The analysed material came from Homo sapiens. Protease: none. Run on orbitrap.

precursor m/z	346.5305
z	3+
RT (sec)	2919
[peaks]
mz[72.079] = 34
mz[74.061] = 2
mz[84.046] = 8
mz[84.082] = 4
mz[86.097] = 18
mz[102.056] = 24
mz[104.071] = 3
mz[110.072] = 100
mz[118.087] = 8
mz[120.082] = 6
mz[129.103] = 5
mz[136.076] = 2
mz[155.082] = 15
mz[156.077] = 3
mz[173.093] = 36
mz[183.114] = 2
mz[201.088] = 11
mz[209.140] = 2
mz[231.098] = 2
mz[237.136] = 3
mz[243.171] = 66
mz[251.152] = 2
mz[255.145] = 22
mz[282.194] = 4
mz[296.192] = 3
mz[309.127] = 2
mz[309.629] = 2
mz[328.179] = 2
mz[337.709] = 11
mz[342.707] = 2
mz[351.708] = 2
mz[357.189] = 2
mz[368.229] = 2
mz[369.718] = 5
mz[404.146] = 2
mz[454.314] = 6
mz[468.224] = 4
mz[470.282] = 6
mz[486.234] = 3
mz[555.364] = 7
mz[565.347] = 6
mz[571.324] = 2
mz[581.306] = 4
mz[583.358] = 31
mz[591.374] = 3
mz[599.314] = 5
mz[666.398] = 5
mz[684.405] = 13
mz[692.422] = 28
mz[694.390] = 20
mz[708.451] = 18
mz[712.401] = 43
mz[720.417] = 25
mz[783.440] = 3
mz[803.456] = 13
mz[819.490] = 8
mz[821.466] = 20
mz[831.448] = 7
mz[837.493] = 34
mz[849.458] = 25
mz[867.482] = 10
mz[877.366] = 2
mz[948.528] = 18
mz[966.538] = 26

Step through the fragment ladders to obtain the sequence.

The uncharged mass of the precursor at m/z 346.5305 (3+) is 1036.570 Da.

y ions read from the C-terminal end; the starting point is water plus a proton (19.018):
y1 118.087: +99.069 = V
y2 255.145: +137.058 = H
y3 368.229: +113.084 = L/I
y? 708.451: +340.222 = an unassigned stretch
y? 837.493: +129.042 = E
y? 966.538: +129.045 = E
How far from the last y ion to MH+? 71.04 = A

Stepping through the b ions from the N-terminus, beginning from a proton (1.007):
b2 201.088: +200.081 = possibly A + E, or C + P
b? 783.440: +582.352 = an unassigned stretch
Last b -> MH+ - H2O (whole peptide): 236.13 = possibly H + V

Reading, N- to C-terminus: AEE<gap 340.222>LHV (unresolved stretches are given as masses). L is written for L/I.

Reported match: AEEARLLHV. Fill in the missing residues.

ARL weighs 340.222, for the gap of 340.222.
Its calculated mass is 1036.567 Da, and the precursor gives 1036.570.

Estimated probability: 0.99
Interpreted peaks: immonium V at 72.08, immonium E-H2O at 84.05, immonium L/I at 86.10, immonium E at 102.06, immonium H at 110.07, y1 at 118.09, a2 at 173.09, b2 at 201.09, y2-H2O at 237.14, internal LH at 251.15, y2 at 255.15, internal EAR at 357.19, y3 at 368.23, internal ARLL at 454.31, internal EEAR at 486.23, y6 at 708.45, b7 at 783.44, y7-H2O at 819.49, y7 at 837.49, y8-H2O at 948.53, y8 at 966.54